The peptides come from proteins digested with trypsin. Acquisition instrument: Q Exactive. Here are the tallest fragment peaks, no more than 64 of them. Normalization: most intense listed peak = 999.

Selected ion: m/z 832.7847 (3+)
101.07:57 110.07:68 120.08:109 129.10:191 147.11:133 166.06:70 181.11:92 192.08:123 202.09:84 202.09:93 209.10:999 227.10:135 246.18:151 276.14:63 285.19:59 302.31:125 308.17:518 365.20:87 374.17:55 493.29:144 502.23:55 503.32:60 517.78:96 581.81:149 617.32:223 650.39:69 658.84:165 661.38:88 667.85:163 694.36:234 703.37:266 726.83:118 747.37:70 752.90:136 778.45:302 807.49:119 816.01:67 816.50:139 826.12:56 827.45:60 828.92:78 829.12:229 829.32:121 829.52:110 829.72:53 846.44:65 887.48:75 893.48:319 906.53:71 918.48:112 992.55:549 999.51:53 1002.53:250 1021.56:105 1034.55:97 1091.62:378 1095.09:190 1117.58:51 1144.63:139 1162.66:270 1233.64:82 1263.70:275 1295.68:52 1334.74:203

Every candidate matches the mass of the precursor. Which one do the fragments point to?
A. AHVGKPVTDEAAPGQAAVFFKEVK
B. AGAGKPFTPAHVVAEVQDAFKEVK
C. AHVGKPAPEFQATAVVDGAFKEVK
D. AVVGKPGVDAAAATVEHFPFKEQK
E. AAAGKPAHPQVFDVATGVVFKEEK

Result: C, AHVGKPAPEFQATAVVDGAFKEVK. Matched b and y ions: 13 for A, 5 for B, 29 for C, 1 for D and 1 for E.

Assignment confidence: 99%
Marked peaks: 209.10 b(2); 992.55 y(9); 308.17 b(3); 1091.62 y(10); 893.48 y(8); 778.45 y(7); 1263.70 y(12); 1162.66 y(11); 703.37 b(14)^2; 1002.53 y(19)^2; 694.36 b(14)-H2O^2; 617.32 b(12)^2; 1334.74 y(13); 129.10 y(1)-H2O; 1095.09 y(21)^2; 658.84 b(13)-H2O^2; 667.85 b(13)^2; 246.18 y(2); 581.81 b(11)^2; 493.29 b(5); 1144.63 y(22)^2; 752.90 b(15)^2; 227.10 int PE; 147.11 y(1); 918.48 y(17)^2; 120.08 imm F; 1034.55 b(10); 517.78 b(10)^2; 181.11 a(2); 661.38 b(7); 365.20 b(4); 1233.64 b(12); 887.48 b(9); 650.39 y(5); 110.07 imm H; 276.14 int FQ; 503.32 y(4); 285.19 int VGK; 101.07 imm Q; 374.17 int PEF; 502.23 int PEFQ; 1117.58 b(22)-NH3^2